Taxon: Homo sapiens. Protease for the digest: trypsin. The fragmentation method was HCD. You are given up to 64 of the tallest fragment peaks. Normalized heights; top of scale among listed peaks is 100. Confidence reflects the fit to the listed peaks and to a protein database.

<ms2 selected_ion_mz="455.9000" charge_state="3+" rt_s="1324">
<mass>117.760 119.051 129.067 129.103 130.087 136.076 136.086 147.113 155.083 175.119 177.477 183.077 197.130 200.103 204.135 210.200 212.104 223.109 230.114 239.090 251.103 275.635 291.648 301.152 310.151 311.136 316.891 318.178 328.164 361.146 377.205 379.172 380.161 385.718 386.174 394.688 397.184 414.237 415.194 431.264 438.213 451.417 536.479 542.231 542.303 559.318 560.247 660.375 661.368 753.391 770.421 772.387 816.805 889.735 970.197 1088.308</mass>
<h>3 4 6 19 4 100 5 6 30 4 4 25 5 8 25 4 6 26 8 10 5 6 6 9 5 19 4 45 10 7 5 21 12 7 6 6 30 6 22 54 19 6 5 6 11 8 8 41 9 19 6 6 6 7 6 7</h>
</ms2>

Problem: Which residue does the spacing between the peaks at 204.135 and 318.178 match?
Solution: gap=114.043; residue=asparagine (N); residue mass=114.043

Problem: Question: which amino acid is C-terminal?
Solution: The residue is lysine (K).

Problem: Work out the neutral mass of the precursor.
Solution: Mass (neutral) 1364.678 Da, computed as (m/z − 1.00728) × 3.

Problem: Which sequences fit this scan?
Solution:
#1 QAQSYQTQLNGK: near certain, 99%

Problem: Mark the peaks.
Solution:
147.113,y1
204.135,y2
318.178,y3
431.264,y4
559.318,y5
660.375,y6
200.103,b2
328.164,b3
415.194,b4
129.103,y1-H2O
130.087,y1-NH3
301.152,y3-NH3
414.237,y4-NH3
542.303,y5-NH3
770.421,y7-H2O
385.718,y7-H2O++
183.077,b2-NH3
310.151,b3-H2O
311.136,b3-NH3
397.184,b4-H2O
560.247,b5-H2O
212.104,internal QT-H2O
223.109,internal SY-CO
230.114,internal QT
251.103,internal SY
136.076,Imm-Y

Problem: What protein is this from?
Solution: Deuterosome assembly protein 1 (DEUP1, Q05D60), residues 184 to 195.